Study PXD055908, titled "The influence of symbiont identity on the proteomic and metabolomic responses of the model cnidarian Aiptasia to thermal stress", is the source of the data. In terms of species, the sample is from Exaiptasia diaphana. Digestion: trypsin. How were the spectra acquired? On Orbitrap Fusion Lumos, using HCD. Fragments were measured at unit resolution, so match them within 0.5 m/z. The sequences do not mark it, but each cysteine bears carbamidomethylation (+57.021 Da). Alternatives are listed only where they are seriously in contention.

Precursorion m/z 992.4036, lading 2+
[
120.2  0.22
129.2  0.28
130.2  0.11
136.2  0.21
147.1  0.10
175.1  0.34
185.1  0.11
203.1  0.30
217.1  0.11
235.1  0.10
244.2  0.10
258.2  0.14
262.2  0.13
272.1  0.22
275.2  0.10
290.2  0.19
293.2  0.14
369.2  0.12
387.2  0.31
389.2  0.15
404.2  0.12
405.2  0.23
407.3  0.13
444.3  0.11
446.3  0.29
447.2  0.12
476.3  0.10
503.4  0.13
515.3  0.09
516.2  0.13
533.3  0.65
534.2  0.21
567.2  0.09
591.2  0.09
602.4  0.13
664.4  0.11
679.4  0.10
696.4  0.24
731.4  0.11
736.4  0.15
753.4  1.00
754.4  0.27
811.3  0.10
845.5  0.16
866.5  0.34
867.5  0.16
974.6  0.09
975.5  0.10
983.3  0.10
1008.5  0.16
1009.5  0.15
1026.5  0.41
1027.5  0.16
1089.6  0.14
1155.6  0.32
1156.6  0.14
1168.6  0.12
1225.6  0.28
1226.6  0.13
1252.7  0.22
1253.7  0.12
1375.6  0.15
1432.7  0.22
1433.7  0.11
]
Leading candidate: DSSDFGGYECIGYSGNQK
Match probability: 99%
Competing matches: none
Mods: only the fixed ones | Error: -1.3 ppm | Intensity explained: 70% | Cleavages seen: 15 of 17
Ions assigned:
y7+	753.4
y5+	533.3
y9+	1026.5
a2+	175.1
y8+	866.5
y10+	1155.6
b4-H2O+	387.2
b2+	203.1
y4+	446.3
y1-H2O+	129.2
y7+ iso1	754.4
y6+	696.4
b4+	405.2
b3-H2O+	272.1
Imm-F	120.2
y13+	1432.7
Imm-Y	136.2
b3+	290.2
y9+ iso1	1027.5
y8+ iso1	867.5
y9-H2O+	1008.5
y3+	389.2
y7-NH3+	736.4
y12+	1375.6
y2-NH3+	258.2
y10+ iso1	1156.6
a3+	262.2
y4+ iso1	447.2
y13+ iso1	1433.7
b2-H2O+	185.1
b8-H2O+	811.3
y1+	147.1
y6-NH3+ or y12-H2O++	679.4
y2+	275.2
parent-H2O++	983.3
y5-H2O+	515.3
b6-H2O+	591.2